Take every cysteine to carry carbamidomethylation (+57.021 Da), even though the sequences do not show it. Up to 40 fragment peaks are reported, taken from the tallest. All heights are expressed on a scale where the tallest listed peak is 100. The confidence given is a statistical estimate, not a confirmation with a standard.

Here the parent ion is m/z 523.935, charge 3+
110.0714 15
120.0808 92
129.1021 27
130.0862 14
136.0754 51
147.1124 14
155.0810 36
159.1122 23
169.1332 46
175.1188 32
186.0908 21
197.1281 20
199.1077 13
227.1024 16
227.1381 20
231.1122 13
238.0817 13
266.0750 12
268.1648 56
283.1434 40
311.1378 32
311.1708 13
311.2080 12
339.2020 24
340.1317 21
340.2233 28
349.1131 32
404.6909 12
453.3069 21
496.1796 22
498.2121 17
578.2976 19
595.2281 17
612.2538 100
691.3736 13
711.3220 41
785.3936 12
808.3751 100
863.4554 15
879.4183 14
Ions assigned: 175.12 = y_1, 498.21 = y_3, 612.25 = y_4, 711.32 = y_5, 808.38 = y_6, 404.69 = y_6^2+, 879.42 = y_7, 311.14 = b_2, 578.30 = b_5, 691.37 = b_6, 595.23 = y_4-NH3, 283.14 = a_2, 785.39 = prec^2+, 155.08 = int PG, 169.13 = int PV-CO, 197.13 = int PV, 268.16 = int LPG, 311.17 = int PVN, 339.20 = int PGLA, 120.08 = immonium F, 136.08 = immonium Y
Possible identities: {"FYLPGLAPVNYCR": "99%"}
Modified residues: only the fixed ones | Molecular formula: C74H108N18O18S | Monoisotopic mass: 1568.7810 Da | Explained intensity: 69% | Backbone bonds with an ion: 8 of 12 | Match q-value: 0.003 | Protein match: Transmembrane 9 superfamily member (AaeL_AAEL017204, A0A1S4G5M8) | Observed mass: 1568.783 Da | Order not fixed by the main ion series: F1-Y2, L3-G5, Y11-C12

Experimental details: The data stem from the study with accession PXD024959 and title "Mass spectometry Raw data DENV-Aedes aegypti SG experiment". The study covers Aedes aegypti and Dengue virus. Protease for the digest: trypsin.